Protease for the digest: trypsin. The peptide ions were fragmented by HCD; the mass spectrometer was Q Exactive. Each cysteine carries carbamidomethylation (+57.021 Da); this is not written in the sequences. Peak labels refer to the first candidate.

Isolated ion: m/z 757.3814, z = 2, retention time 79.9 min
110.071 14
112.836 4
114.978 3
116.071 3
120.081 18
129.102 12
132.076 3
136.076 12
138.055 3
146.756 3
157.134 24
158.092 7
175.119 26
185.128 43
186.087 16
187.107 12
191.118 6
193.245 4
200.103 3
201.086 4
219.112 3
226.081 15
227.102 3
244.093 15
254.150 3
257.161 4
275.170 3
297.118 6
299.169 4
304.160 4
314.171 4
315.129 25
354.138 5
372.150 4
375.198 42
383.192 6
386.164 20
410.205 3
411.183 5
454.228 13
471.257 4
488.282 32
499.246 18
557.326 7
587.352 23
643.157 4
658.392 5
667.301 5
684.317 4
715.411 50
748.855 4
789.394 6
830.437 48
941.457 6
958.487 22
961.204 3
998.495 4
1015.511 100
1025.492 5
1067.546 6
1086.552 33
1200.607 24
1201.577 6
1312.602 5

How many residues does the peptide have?
A total of 15 residues.

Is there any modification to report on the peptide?
Yes, as follows: deamidation on N8.

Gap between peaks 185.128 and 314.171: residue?
The two peaks differ by 129.043; this matches glutamate (E), residue mass 129.043.

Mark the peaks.
157.134: a2; 158.092: y1-NH3; 175.119: y1; 185.128: b2; 186.087: NA internal; 201.086: AE internal; 226.081: EN-H2O internal; 244.093: EN internal; 297.118: AEN-H2O internal; 304.160: y2; 314.171: b3; 315.129: AEN internal; 372.150: ENAG internal; 375.198: y3; 386.164: AENA internal; 410.205: b4-H2O; 411.183: b4-NH3; 471.257: y4-NH3; 488.282: y4; 499.246: b5; 587.352: y5; 658.392: y6; 667.301: b7-NH3; 715.411: y7; 830.437: y8; 941.457: y9-NH3; 958.487: y9; 998.495: y10-NH3; 1015.511: y10; 1086.552: y11; 1200.607: y12; 1312.602: y13-NH3

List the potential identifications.
- IAENAGQN[Deamidated]GAVIAER | 0.99

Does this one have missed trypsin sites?
Missed sites: 0.

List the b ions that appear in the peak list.
b2, b3 and b5.